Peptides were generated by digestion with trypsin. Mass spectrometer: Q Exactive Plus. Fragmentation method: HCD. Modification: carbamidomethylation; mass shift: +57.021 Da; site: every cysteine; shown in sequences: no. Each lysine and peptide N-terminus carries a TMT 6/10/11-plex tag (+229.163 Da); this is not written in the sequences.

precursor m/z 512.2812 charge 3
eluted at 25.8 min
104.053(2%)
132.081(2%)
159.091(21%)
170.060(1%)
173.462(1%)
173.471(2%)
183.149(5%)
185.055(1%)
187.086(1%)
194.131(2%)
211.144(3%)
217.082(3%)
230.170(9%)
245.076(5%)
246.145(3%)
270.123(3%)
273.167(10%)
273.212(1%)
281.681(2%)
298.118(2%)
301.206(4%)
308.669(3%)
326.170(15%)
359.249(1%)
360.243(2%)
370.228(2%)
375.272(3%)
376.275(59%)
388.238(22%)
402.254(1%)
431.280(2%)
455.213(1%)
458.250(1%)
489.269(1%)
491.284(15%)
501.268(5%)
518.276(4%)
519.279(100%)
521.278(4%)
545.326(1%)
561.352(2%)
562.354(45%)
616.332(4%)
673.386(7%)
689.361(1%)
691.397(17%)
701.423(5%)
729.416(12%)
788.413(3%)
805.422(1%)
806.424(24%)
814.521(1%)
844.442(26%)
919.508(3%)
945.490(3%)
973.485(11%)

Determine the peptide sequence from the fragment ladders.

The precursor ion at m/z 512.2812 carries charge 3+, so its neutral mass is 1533.822 Da.

The y series is read from the C-terminus and starts from water plus a proton (19.018):
y1 376.275: +357.257 = K(+229.16)
y2 562.354: +186.079 = W
y3 691.397: +129.043 = E
y4 806.424: +115.027 = D
y5 919.508: +113.084 = L/I
Gap from the last y ion to MH+: 615.32 = unidentified residues

The b ions, taken from the N-terminus, build up from a proton (1.007):
b1 301.206: +300.199 = A with the terminal +229.16
b2 388.238: +87.032 = S
b3 519.279: +131.041 = M
b4 616.332: +97.053 = P
b5 729.416: +113.084 = L/I
b6 844.442: +115.026 = D
b7 973.485: +129.043 = E
MH+ minus water minus the last b ion: 543.33 = a gap, perhaps K(+229.16) + W

The peptide that matches is ASMPLDEWK, with a calculated mass of 1533.827 Da. Telling L from I takes more than these masses.

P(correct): 99%
Fragment annotation: 376.275 is y1 +K, 562.354 is y2 +W, 281.681 is y2²⁺, 691.397 is y3 +E, 806.424 is y4 +D, 919.508 is y5 +L, 301.206 is b1 +A, 388.238 is b2 +S, 519.279 is b3 +M, 616.332 is b4 +P, 729.416 is b5 +L, 844.442 is b6 +D, 973.485 is b7 +E, 359.249 is y1-NH3, 545.326 is y2-NH3, 273.167 is y2-NH3²⁺, 673.386 is y3-H2O, 788.413 is y4-H2O, 370.228 is b2-H2O, 501.268 is b3-H2O, 273.212 is a1, 360.243 is a2, 491.284 is a3, 701.423 is a5, 945.490 is a7, 183.149 is internal-PL-CO, 211.144 is internal-PL, 217.082 is internal-DE-CO, 245.076 is internal-DE, 326.170 is internal-PLD, 455.213 is internal-PLDE, 104.053 is imm M, 159.091 is imm W, 230.170 is cleaved tag